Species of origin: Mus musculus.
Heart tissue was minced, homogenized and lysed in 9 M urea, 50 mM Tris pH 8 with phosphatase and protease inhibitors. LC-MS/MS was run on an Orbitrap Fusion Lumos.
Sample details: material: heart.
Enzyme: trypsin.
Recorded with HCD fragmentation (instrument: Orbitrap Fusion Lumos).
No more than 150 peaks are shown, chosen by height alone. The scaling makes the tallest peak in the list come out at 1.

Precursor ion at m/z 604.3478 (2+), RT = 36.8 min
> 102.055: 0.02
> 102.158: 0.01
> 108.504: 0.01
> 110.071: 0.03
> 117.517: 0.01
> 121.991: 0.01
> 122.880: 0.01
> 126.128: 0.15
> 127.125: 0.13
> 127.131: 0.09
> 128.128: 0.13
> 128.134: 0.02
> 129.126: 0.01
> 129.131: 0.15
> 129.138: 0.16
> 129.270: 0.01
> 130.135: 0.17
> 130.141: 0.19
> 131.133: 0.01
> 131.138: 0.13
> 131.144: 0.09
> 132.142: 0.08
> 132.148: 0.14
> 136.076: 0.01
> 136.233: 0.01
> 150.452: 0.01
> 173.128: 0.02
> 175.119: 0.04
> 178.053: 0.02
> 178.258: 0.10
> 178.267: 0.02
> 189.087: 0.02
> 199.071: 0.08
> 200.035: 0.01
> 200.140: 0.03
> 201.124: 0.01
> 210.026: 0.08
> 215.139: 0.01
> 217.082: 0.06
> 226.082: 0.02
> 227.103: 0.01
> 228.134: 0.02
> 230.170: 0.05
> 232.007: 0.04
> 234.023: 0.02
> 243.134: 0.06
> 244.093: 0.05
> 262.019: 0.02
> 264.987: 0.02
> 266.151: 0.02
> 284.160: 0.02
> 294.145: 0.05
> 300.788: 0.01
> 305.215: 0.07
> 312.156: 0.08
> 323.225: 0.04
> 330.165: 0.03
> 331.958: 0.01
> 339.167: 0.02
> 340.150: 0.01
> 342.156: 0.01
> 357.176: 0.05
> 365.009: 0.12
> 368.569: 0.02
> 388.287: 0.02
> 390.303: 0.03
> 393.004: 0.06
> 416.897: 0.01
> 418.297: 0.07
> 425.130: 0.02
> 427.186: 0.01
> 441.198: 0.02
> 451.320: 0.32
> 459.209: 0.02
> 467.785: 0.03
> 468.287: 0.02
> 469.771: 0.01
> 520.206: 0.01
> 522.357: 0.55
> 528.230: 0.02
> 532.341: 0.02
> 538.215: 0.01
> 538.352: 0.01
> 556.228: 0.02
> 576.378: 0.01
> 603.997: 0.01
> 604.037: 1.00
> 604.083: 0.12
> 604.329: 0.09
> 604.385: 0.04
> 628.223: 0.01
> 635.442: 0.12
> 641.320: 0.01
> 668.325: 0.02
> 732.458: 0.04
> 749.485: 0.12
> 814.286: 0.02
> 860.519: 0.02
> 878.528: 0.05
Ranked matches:
#1 ESIENLAK[TMTpro] - 99%
Modified residues: a TMTpro tag on K8 | Molecular formula: C46[13C]7H91N11[15N]2O18 | Mass error: +2.5 ppm | Bonds covered: 6 of 7 | Source protein: Nidogen-1 (Nid1, P10493) | Species: Mus musculus | Observed mass: 1206.681 Da | Order taken from the database: E1-S2
Marked peaks: 102.055 = a1, 126.128 = reporter ion, 127.125 = reporter ion, 127.131 = reporter ion, 128.128 = reporter ion, 128.134 = reporter ion, 129.126 = reporter ion, 129.131 = reporter ion, 129.138 = reporter ion, 130.135 = reporter ion, 130.141 = reporter ion, 131.133 = reporter ion, 131.138 = reporter ion, 131.144 = reporter ion, 132.142 = reporter ion, 132.148 = reporter ion, 173.128 = internal SI-CO, 189.087 = a2, 199.071 = b2-H2O, 200.140 = internal NL-CO, 201.124 = internal SI, 215.139 = internal IE-CO, 217.082 = b2, 226.082 = internal EN-H2O, 228.134 = internal NL, 243.134 = internal IE, 244.093 = internal EN, 305.215 = whole tag, 312.156 = b3-H2O, 330.165 = b3, 339.167 = internal IEN-H2O, 357.176 = internal IEN, 441.198 = b4-H2O, 451.320 = y1, 459.209 = b4, 522.357 = y2, 556.228 = b5-NH3, 635.442 = y3, 668.325 = b6-H2O, 732.458 = y4-NH3, 749.485 = y4, 860.519 = y5-H2O, 878.528 = y5